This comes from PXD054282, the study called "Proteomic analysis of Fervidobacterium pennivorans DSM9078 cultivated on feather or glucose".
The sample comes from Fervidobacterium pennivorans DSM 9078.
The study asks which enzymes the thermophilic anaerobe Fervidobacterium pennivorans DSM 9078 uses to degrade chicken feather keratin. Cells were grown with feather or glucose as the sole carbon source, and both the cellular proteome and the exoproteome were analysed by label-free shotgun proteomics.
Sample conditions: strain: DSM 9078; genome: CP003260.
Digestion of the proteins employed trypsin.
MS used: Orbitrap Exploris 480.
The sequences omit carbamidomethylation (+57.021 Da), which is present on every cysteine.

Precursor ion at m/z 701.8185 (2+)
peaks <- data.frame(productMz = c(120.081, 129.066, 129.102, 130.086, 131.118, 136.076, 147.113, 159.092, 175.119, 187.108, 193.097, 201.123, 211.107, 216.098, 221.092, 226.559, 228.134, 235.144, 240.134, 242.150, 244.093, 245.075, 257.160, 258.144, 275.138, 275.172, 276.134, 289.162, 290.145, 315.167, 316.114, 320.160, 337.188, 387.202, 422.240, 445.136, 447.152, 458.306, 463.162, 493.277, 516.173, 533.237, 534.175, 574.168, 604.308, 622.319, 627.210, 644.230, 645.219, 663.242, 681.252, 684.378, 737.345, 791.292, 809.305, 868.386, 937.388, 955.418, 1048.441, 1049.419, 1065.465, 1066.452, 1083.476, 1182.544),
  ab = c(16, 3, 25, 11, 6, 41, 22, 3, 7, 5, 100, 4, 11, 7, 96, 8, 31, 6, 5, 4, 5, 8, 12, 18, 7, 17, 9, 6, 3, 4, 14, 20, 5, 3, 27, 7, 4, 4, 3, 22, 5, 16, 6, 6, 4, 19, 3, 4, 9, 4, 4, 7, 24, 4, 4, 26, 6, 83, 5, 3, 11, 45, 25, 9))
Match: GYVQSMDEAFQK
Conf.: 0.99
PTMs: none
Formula: C61H91N15O21S
Calculated monoisotopic mass: 1401.6235 Da
Precursor error: -0.7 ppm
Matched intensity: 81%
Backbone bonds with an ion: 10 of 11
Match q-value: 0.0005
Neutral mass: 1401.622 Da
Stretches of unproven order: G1-Y2
Peaks accounted for: 193.097 (a2), 221.092 (b2), 955.418 (y8), 1066.452 (y9-NH3), 136.076 (immonium Y), 228.134 (int(VQ)), 422.240 (y3), 868.386 (y7), 129.102 (y1-H2O), 1083.476 (y9), 737.345 (y6), 147.113 (y1), 493.277 (y4), 320.160 (b3), 622.319 (y5), 258.144 (y2-NH3), 275.172 (y2), 120.081 (immonium F), 533.237 (y9-H2O++), 316.114 (int(DEA)), 257.160 (y2-H2O), 130.086 (y1-NH3), 1065.465 (y9-H2O), 276.134 (int(FQ)), 1182.544 (y10), 245.075 (int(DE)), 216.098 (int(QS)), 447.152 (int(MDEA)), 604.308 (y5-H2O), 315.167 (int(VQS))